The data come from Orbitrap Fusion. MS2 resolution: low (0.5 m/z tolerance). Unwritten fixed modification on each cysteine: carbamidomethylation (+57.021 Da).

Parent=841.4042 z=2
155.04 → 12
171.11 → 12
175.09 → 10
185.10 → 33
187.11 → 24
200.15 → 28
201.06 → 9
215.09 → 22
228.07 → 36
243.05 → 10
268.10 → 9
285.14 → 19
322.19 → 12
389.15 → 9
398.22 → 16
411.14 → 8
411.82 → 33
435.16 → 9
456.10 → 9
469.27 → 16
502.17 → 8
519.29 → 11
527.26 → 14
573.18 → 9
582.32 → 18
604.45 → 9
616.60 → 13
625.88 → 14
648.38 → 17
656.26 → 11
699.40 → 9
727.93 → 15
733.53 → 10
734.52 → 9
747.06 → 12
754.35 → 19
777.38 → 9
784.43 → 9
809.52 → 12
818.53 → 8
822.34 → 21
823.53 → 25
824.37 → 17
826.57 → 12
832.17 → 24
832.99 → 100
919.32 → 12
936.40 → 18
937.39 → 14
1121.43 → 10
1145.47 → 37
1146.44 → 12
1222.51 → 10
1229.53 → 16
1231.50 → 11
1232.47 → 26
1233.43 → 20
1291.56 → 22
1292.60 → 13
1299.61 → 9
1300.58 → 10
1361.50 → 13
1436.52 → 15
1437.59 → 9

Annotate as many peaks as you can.
y_1 +R[Label:13C(6)15N(4)]	185.10
y_3 +NV	398.22
y_4 +E	527.26
y_5 +E	656.26
y_6 +R[Label:13C(6)15N(4)]	822.34
y_7 +D	937.39
y_7^2	469.27
y_9^2 +PE	582.32
y_10^2 +S	625.88
y_11^2 +F	699.40
y_12^2 +G	727.93
y_13^2 +L	784.43
b_2 +NL	228.07
b_3 +G	285.14
b_5 +FS	519.29
b_3-NH3	268.10
b_5-NH3	502.17
a_2	200.15

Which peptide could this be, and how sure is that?
NLGFSPEDR[Label:13C(6)15N(4)]EENVR[Label:13C(6)15N(4)] (confidence 99%)